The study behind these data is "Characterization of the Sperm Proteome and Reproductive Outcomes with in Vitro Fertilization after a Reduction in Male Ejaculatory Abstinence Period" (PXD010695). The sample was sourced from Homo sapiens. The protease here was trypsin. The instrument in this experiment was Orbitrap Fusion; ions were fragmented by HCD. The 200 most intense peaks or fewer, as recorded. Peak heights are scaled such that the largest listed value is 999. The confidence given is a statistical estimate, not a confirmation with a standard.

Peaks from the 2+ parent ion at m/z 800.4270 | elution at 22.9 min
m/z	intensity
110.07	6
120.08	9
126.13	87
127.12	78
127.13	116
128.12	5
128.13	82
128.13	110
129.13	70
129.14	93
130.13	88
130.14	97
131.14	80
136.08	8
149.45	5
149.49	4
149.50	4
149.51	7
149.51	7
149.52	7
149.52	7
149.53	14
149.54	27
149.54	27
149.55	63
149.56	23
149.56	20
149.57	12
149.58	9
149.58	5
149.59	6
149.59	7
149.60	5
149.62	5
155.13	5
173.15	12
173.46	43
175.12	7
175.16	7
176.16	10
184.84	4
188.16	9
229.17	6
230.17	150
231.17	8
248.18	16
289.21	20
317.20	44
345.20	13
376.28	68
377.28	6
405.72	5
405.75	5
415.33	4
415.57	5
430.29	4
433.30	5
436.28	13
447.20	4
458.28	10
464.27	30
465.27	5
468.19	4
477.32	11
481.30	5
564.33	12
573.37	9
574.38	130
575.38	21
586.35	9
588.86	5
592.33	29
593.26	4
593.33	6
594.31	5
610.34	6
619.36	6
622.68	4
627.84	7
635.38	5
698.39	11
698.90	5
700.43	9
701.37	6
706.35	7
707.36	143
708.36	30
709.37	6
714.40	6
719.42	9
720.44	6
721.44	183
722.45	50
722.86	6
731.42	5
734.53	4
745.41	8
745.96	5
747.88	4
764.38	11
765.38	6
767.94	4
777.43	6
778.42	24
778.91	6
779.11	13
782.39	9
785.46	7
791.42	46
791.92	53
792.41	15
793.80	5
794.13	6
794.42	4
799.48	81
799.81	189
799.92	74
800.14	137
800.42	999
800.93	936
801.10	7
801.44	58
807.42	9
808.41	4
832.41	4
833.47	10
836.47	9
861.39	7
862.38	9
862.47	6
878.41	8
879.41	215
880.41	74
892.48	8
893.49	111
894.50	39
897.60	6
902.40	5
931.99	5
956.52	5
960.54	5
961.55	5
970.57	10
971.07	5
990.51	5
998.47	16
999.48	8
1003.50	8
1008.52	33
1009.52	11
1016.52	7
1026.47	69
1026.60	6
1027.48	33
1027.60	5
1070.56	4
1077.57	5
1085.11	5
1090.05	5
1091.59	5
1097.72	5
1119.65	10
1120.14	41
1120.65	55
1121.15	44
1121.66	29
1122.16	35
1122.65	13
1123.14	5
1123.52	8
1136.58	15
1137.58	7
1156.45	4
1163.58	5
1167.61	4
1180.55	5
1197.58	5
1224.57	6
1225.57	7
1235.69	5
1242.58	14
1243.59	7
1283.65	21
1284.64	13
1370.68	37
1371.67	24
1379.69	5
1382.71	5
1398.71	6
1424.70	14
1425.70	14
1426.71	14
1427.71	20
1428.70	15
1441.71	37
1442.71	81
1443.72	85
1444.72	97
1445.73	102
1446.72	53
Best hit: (tmt)-SFQDGDFPTK(tmt)
How sure: 0.99
Runners-up: n/a
Mass error: +3.0 ppm
Explained intensity: 67%
Backbone bonds with an ion: 9 of 9
Protein: Acrosin-binding protein (ACRBP, Q8NEB7)
Residues the ladder does not order: none
What each peak is: 120.08: imm F | 126.13: reporter | 127.12: reporter | 127.13: reporter | 128.12: reporter | 128.13: reporter | 128.13: reporter | 129.13: reporter | 129.14: reporter | 130.13: reporter | 130.14: reporter | 131.14: reporter | 230.17: tag ion | 231.17: tag ion 13C | 289.21: a(1) | 317.20: b(1) | 376.28: y(1) | 377.28: y(1) 13C | 436.28: a(2) | 464.27: b(2) | 465.27: b(2) 13C | 477.32: y(2) | 564.33: a(3) | 574.38: y(3) | 575.38: y(3) 13C | 592.33: b(3) | 593.33: b(3) 13C | 707.36: b(4) | 708.36: b(4) 13C | 721.44: y(4) | 722.45: y(4) 13C | 764.38: b(5) | 765.38: b(5) 13C | 791.42: parent-H2O(2+) | 791.92: parent-NH3(2+) | 792.41: parent-NH3(2+) 13C | 800.42: parent(2+) | 800.93: parent(2+) 13C | 836.47: y(5) | 861.39: b(6)-H2O | 862.38: b(6)-NH3 | 879.41: b(6) | 880.41: b(6) 13C | 893.49: y(6) | 894.50: y(6) 13C | 990.51: y(7)-H2O | 998.47: a(7) | 999.48: a(7) 13C | 1008.52: y(7) | 1009.52: y(7) 13C | 1026.47: b(7) | 1027.48: b(7) 13C | 1123.52: b(8) | 1136.58: y(8) | 1137.58: y(8) 13C | 1224.57: b(9) | 1225.57: b(9) 13C | 1283.65: y(9)